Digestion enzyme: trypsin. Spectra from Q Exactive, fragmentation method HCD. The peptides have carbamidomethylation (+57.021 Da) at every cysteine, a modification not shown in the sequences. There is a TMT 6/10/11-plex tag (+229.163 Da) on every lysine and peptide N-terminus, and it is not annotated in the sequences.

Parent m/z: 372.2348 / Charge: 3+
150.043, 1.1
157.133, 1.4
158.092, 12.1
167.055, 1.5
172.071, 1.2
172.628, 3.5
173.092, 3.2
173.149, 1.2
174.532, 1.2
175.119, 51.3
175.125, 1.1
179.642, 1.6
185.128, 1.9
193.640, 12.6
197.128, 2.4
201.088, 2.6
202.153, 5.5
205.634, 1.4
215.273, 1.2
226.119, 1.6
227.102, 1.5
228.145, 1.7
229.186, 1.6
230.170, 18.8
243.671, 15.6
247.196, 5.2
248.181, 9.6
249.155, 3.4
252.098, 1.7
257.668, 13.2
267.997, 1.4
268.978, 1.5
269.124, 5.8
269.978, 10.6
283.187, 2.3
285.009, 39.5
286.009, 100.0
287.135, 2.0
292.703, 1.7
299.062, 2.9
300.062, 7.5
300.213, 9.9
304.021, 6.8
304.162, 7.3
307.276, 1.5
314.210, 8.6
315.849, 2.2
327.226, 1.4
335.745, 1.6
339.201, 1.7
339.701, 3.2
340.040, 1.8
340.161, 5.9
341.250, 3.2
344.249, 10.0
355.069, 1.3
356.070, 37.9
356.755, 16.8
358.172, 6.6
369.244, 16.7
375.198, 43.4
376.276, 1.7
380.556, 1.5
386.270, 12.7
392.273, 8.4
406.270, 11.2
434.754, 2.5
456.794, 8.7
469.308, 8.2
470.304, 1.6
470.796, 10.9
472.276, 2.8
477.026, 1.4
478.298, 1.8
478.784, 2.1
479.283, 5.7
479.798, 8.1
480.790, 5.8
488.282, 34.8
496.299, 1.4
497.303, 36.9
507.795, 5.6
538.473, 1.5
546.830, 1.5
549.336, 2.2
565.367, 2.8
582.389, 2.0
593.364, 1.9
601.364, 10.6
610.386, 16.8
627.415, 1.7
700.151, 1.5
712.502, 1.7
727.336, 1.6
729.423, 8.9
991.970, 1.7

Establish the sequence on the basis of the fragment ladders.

Converting the precursor at m/z 372.2348 (3+) to neutral mass gives 1113.683 Da.

y-ion series, C-terminus onward, starting at 19.018 (water plus a proton):
y1 175.119: +156.101 = R
y2 304.162: +129.043 = E
y3 375.198: +71.036 = A
y4 488.282: +113.084 = L/I
y5 601.364: +113.082 = L/I
y6 729.423: +128.059 = Q
Delta (MH+ - last y): 385.27 = R with the terminal +229.16

b series from the N-terminal end, starting value H+ (1.007):
b1 386.270: +385.263 = R with the terminal +229.16
b3 627.415: +241.145 = a gap that may be L/I + Q (this step gives no order)

Peptide: RQLLAER | calculated mass: 1113.682 Da. Note that the steps do not separate L from I.

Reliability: 99%
Fragment assignments: {"158.092": "y1-NH3", "175.119": "y1", "193.640": "b1++", "230.170": "cleaved tag", "249.155": "b2-NH3++", "257.668": "b2++", "287.135": "y2-NH3", "304.162": "y2", "314.210": "b3++", "358.172": "y3-NH3", "375.198": "y3", "386.270": "b1", "406.270": "b5++", "470.796": "b6++", "488.282": "y4", "497.303": "b2-NH3", "601.364": "y5", "610.386": "b3-NH3", "627.415": "b3", "729.423": "y6"}